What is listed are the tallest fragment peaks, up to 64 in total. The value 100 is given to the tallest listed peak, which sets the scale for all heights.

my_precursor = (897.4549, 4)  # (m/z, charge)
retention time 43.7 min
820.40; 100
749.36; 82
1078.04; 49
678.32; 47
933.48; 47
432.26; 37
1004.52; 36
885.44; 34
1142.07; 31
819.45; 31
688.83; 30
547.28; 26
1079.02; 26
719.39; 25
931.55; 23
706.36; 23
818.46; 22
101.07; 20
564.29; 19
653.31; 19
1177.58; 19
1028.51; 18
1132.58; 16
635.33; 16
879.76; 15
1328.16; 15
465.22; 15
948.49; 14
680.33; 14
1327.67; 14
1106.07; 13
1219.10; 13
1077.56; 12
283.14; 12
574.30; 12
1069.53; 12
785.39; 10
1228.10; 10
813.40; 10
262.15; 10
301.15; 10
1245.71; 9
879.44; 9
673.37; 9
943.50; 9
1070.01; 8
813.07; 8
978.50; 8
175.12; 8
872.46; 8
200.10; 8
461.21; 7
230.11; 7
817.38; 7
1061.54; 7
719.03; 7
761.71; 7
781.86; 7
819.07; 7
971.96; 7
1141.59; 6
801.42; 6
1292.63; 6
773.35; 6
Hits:
1. AGQHAVAALEENNAGEAATHLVQATQALAAMDGISR (highly likely)
Modified residues: none | Formula: C149H244N48O53S | Error: +8.7 ppm | Intensity explained: 78% | Bonds covered: 26 of 35 | Protein match: Hyalurononglucosaminidase (Amuc_0052, B2ULA9) | Taxon: Akkermansia muciniphila | Precursor neutral mass: 3585.790 Da
Fragment annotation:
a2	101.07
y1	175.12
internal QA	200.10
internal TQ	230.11
y2	262.15
internal QAT-H2O	283.14
internal QAT	301.15
y4	432.26
b5	465.22
y5	547.28
b6	564.29
b7	635.33
b13²⁺	653.31
y6	678.32
b14-NH3²⁺	680.33
b14²⁺	688.83
b8	706.36
b22³⁺	719.03
y7	749.36
b23³⁺	761.71
b16-NH3²⁺	773.35
b16²⁺	781.86
b24³⁺	785.39
b17²⁺	817.38
b25³⁺	819.07
b9	819.45
y8	820.40
b27³⁺	885.44
y9	933.48
b10	948.49
b20²⁺	971.96
y10	1004.52
b21²⁺	1028.51
b22-NH3²⁺	1069.53
y21²⁺	1077.56
b22²⁺	1078.04
y22²⁺	1106.07
y11	1132.58
y23²⁺	1141.59
b23²⁺	1142.07
b24²⁺	1177.58
b25-H2O²⁺	1219.10
b25²⁺	1228.10

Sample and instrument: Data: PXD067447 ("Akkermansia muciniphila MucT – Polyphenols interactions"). Origin (species): Akkermansia muciniphila ATCC BAA-835. The proteins underwent trypsin digestion. These are HCD spectra acquired on Orbitrap Exploris 480.